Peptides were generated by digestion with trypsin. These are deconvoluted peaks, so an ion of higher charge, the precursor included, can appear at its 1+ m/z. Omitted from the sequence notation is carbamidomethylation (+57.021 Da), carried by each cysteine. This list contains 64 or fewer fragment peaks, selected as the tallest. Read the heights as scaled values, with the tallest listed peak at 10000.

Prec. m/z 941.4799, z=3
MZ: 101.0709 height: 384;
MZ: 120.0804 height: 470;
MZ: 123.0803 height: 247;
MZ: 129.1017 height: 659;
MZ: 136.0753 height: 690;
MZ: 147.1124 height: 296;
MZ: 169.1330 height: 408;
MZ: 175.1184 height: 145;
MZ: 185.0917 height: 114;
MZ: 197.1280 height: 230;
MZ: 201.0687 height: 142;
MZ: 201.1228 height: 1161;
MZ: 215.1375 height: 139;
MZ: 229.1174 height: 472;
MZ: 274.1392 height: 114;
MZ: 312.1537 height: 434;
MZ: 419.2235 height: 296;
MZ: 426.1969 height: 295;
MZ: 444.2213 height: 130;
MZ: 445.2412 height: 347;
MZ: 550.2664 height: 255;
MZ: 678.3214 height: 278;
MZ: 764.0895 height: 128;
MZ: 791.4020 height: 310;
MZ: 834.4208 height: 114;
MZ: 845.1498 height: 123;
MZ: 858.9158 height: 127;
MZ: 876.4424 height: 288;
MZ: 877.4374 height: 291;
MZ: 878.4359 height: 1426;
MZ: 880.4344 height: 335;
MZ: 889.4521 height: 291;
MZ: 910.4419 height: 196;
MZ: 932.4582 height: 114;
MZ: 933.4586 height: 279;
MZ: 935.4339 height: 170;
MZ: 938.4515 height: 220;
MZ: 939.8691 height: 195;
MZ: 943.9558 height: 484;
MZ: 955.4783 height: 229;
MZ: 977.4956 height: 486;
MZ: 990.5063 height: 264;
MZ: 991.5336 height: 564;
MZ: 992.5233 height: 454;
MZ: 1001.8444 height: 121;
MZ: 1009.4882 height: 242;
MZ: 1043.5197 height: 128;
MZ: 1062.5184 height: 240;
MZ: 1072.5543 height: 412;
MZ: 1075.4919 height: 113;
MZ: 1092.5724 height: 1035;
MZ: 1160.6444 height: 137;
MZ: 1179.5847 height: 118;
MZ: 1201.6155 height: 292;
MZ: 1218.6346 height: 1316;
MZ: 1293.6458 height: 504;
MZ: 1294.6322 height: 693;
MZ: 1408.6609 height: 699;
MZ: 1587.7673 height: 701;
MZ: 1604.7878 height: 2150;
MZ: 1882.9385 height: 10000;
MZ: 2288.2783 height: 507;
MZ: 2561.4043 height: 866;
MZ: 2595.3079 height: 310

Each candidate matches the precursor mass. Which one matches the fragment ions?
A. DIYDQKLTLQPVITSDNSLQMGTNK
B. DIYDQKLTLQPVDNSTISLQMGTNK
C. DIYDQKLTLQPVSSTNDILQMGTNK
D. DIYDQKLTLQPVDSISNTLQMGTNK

B, peptide DIYDQKLTLQPVDNSTISLQMGTNK. b and y ions matched in the spectrum: 12 for A, 16 for B, 11 for C and 12 for D.

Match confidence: firm
Fragment assignments: {"147.1124": "y1", "419.2235": "y4", "550.2664": "y5", "678.3214": "y6", "791.4020": "y7", "878.4359": "y8", "991.5336": "y9", "1092.5724": "y10", "1179.5847": "y11", "1293.6458": "y12", "1408.6609": "y13", "1604.7878": "y15", "229.1174": "b2", "876.4424": "b7", "977.4956": "b8", "1218.6346": "b10", "129.1017": "y1-H2O", "1587.7673": "y15-NH3", "1072.5543": "b9-H2O", "1201.6155": "b10-NH3", "201.1228": "a2", "312.1537": "internal-PVD", "426.1969": "internal-PVDN", "101.0709": "Q immonium", "136.0753": "Y immonium"}